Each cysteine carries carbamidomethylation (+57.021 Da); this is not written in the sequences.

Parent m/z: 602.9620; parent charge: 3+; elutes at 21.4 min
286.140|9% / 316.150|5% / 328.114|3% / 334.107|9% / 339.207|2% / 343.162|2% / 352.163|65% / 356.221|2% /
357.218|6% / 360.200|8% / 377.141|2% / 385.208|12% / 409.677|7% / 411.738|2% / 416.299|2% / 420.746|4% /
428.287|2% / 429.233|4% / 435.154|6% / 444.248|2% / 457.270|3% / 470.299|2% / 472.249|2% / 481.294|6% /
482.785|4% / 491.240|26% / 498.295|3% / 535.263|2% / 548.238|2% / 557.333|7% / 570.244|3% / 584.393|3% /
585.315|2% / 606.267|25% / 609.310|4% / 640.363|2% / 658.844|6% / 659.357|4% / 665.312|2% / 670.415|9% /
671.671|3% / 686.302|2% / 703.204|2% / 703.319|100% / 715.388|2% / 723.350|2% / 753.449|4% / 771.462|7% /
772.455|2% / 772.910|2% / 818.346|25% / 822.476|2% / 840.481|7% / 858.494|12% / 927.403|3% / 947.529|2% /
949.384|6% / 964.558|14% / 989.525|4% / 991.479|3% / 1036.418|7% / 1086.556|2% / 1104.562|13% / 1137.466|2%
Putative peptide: LKSVELTSMDPDMQGR
Chance of being right: 0.99
Modified residues: none
Chemical formula: C74H127N21O27S2
Calculated mass: 1805.8652 Da
Matched intensity: 75%
Bonds covered: 10 of 15
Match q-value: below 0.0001
Protein: Uncharacterized protein (MXAN_0742, Q1DEB5)
Location: 161-176
Order not fixed by the main ion series: L1-V4, Q14-R16
Identified fragments:
m/z 360.20: y3
m/z 491.24: y4
m/z 606.27: y5
m/z 703.32: y6
m/z 352.16: y6++
m/z 818.35: y7
m/z 409.68: y7++
m/z 949.38: y8
m/z 1036.42: y9
m/z 1137.47: y10
m/z 428.29: b4
m/z 557.33: b5
m/z 670.42: b6
m/z 771.46: b7
m/z 858.49: b8
m/z 989.53: b9
m/z 1104.56: b10
m/z 753.45: b7-H2O
m/z 840.48: b8-H2O
m/z 420.75: b8-H2O++
m/z 1086.56: b10-H2O
m/z 316.15: int SVE
m/z 328.11: int DPD
m/z 334.11: int SMD
m/z 429.23: int SVEL
m/z 435.15: int TSMD
m/z 444.25: int KSVE

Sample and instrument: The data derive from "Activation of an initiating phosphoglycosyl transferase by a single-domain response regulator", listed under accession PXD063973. The origin of the sample is Myxococcus xanthus DK 1622. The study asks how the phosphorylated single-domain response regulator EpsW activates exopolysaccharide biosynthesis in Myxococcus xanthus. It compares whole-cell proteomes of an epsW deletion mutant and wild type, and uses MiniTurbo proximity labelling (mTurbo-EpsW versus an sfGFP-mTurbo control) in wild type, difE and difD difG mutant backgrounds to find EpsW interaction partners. Experimental condition: strain: DK1622 background; material: cells. Protein digestion was performed with trypsin. MS instrument: Orbitrap Exploris 480 | fragmentation: HCD.